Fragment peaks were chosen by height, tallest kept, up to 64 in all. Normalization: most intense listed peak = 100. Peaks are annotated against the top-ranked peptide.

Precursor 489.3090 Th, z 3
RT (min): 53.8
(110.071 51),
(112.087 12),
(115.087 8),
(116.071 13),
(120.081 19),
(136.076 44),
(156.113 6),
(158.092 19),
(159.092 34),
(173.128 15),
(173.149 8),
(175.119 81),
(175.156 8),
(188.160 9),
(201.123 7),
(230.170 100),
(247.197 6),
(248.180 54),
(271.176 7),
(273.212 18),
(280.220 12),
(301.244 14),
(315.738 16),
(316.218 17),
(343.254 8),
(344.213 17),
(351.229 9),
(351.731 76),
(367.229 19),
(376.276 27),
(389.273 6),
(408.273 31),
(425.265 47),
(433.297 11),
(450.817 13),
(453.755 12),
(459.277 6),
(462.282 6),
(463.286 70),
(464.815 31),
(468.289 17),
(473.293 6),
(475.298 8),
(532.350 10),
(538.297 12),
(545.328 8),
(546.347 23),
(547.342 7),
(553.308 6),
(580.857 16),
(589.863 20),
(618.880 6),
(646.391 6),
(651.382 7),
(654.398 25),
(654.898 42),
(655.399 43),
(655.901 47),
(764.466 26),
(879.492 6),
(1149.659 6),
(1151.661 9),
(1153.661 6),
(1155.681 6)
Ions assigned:
112.087 immonium R-NH3
136.076 immonium Y
158.092 y1-NH3
175.119 y1
230.170 whole tag
271.176 y2-NH3
351.731 b2^2
408.273 b3^2
464.815 b4^2
538.297 y4
546.347 b5^2
580.857 b6-H2O^2
589.863 b6^2
651.382 y5
764.466 y6
879.492 y7
Candidate: (tmt)-K(tmt)DLLYSIR (prob. 0.99)
Formula: C62[13C]8H118N14[15N]2O17
Monoisotopic mass: 1464.9070 Da
Precursor mass error: -1.2 ppm
Matched intensity: 38%
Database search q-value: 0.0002
Measured neutral mass: 1464.905 Da

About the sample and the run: The sample under study is from Oreochromis niloticus niloticus. The sample: fraction: 10. Cleavage enzyme: trypsin. Setup: Q Exactive, HCD.